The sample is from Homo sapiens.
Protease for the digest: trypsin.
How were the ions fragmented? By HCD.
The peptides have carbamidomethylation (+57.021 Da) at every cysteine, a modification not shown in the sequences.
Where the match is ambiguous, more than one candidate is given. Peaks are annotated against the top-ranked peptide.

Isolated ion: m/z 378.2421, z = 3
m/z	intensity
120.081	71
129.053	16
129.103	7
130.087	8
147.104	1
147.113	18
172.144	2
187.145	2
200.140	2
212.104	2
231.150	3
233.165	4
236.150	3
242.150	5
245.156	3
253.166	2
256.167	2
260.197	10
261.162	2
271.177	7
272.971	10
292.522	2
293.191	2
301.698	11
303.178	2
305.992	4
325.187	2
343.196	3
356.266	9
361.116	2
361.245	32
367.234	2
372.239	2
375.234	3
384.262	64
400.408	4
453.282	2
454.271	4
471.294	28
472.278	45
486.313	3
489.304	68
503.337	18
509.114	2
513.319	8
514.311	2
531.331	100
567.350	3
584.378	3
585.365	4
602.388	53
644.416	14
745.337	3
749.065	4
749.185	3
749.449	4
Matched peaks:
147.113: y1 +K
260.197: y2 +L
361.245: y3 +T
489.304: y4 +Q
245.156: y4²⁺
602.388: y5 +L
301.698: y5²⁺
375.234: y6²⁺ +F
200.140: b2 +KA
271.177: b3 +A
384.262: b4 +L
531.331: b5 +F
644.416: b6 +L
129.103: y1-H2O
130.087: y1-NH3
471.294: y4-H2O
472.278: y4-NH3
236.150: y4-H2O²⁺
584.378: y5-H2O
585.365: y5-NH3
253.166: b3-H2O
367.234: b4-NH3
513.319: b5-H2O
172.144: a2
356.266: a4
503.337: a5
372.239: precursor-H2O³⁺
233.165: int(LF-CO)
242.150: int(LQ)
256.167: int(AAL)
261.162: int(LF)
325.187: int(LQT-H2O)
343.196: int(LQT)
120.081: immonium F
Possible peptides: {"KAALFLQTLK": "99%"}
Mods: none; Molecular formula: C54H93N13O13; Error: +2.5 ppm; Matched intensity: 88%; Bonds covered: 8 of 9; Precursor neutral mass: 1131.704 Da